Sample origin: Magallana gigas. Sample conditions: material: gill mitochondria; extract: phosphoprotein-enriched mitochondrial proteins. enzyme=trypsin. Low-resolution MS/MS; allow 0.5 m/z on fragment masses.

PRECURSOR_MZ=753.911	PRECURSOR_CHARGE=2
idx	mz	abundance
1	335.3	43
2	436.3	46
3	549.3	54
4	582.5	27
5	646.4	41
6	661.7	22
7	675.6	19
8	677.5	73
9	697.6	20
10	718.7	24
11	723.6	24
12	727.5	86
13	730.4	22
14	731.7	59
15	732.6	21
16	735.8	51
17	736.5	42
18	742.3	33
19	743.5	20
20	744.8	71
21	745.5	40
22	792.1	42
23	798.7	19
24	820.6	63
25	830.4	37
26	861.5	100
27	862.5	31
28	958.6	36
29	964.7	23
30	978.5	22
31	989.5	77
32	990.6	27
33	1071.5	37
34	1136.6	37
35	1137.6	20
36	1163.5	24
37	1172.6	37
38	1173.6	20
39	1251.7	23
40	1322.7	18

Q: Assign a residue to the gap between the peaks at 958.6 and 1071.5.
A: The step is 112.9; leucine or isoleucine (L/I) has residue mass 113.1 and matches it.

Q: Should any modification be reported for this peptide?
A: No.

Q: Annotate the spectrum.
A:
y3 335.3
y4 436.3
y5 549.3
b6 646.4
y12^2 661.7
y6 677.5
y13^2 697.6
y7-H2O 730.4
prec-H2O^2 744.8
b8 830.4
y8 861.5
y8 13C 862.5
b9 958.6
y9 989.5
y9 13C 990.6
b10 1071.5
y10 1136.6
y10 13C 1137.6
b11 1172.6
b11 13C 1173.6
y11 1251.7
y12 1322.7

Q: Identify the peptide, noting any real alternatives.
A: LAADFQLAQLTSTK (confidence 0.99)

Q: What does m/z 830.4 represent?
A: The ion at m/z 830.4 is b8, corresponding to the first 8 residues (LAADFQLA), charge 1+.

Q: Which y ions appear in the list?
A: y3, y4, y5, y6, y8, y9, y10, y11, y12 and y13.

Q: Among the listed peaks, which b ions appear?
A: b6, b8, b9, b10 and b11.

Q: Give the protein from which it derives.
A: E3 UFM1-protein ligase 1 (CGI_10010625, K1QBJ7), residues 10 to 23 (shared; other genes: 2).